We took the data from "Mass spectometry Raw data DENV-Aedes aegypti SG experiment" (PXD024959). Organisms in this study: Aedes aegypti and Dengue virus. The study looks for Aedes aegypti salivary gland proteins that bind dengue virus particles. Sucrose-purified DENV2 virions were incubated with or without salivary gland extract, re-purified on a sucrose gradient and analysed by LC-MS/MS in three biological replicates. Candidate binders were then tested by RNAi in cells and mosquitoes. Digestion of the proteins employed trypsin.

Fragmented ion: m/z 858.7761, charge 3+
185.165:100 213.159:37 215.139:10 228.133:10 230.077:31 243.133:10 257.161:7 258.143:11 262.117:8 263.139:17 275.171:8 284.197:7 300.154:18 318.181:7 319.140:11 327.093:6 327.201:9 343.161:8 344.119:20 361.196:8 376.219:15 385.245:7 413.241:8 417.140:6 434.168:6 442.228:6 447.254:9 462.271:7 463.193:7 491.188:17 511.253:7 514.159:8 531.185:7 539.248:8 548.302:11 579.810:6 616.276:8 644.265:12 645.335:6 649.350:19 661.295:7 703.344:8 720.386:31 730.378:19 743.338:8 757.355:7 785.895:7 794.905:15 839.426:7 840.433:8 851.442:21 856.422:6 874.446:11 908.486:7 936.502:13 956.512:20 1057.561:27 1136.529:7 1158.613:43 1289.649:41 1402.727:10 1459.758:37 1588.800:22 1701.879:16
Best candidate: VINDNFGILEGLMTTVHATTATQK
Confidence: 0.99
Alternatives: none found
Modifications: none
Precursor error: -3.7 ppm
Matched intensity: 84%
Cleavages seen: 18 of 23
Protein match: Glyceraldehyde-3-phosphate dehydrogenase (23687404, J9HYM2)
Protein's organism: Aedes aegypti
Order not shown by the fragments: V1-I2, N5-F6, G7-I8, V16-H17, Q23-K24
Peak labels: 185.165 (a_2), 1158.613 (y_11), 1289.649 (y_12), 213.159 (b_2), 1459.758 (y_14), 720.386 (y_7), 230.077 (int. ND), 1057.561 (y_10), 1588.800 (y_15), 851.442 (y_16++), 956.512 (y_9), 344.119 (int. NDN), 649.350 (y_6), 730.378 (y_14++), 300.154 (int. LEG), 491.188 (int. NDNF), 1701.879 (y_16), 376.219 (y_3), 794.905 (y_15++), 936.502 (y_18++), 548.302 (y_5), 319.140 (int. NFG), 258.143 (y_2-NH3), 1402.727 (y_13), 215.139 (int. LE-CO), 243.133 (int. LE), 228.133 (int. IN), 327.201 (b_3), 447.254 (y_4), 539.248 (b_5-NH3), 343.161 (int. IND), 275.171 (y_2), 703.344 (b_6), 743.338 (b_7-NH3), 262.117 (int. NF), 413.241 (int. GILE), 318.181 (int. FGI), 839.426 (y_8-H2O), 284.197 (int. GIL), 785.895 (y_15-H2O++), 257.161 (y_2-H2O), 579.810 (y_11++), 442.228 (b_4), 645.335 (y_12++), 434.168 (int. DNFG), 856.422 (b_8-NH3)